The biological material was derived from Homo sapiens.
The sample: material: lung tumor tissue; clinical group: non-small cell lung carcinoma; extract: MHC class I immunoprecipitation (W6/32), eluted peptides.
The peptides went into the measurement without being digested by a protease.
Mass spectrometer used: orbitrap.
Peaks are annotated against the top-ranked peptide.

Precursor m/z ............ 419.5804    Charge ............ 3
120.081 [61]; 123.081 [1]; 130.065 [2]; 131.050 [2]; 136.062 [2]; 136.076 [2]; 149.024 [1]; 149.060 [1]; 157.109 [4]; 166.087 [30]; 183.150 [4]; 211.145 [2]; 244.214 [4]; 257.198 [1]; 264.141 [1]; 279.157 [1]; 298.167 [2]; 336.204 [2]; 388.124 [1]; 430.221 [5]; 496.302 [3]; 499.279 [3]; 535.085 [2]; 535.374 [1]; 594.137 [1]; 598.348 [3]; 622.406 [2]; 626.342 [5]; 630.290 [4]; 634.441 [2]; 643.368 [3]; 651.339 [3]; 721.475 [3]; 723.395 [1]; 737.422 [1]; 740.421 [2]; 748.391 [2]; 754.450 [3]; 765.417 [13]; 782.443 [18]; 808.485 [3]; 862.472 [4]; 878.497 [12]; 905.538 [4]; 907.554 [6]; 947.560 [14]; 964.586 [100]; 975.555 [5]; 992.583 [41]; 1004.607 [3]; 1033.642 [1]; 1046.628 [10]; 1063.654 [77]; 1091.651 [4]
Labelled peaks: 166.087 -> y1 | 430.221 -> b3 | 264.141 -> b4(2+) | 626.342 -> b5 | 782.443 -> b6 | 992.583 -> b8 | 1091.651 -> b9 | 765.417 -> b6-NH3 | 862.472 -> b7-NH3 | 975.555 -> b8-NH3 | 598.348 -> a5 | 754.450 -> a6 | 964.586 -> a8 | 1063.654 -> a9 | 120.081 -> immonium F
Leading candidate: RWSPVRPLVF
Estimated confidence: secure, 99%
Theoretical neutral mass: 1255.7190 Da | Mass error: +0.3 ppm | Taxon: Homo sapiens | Precursor neutral mass: 1255.719 Da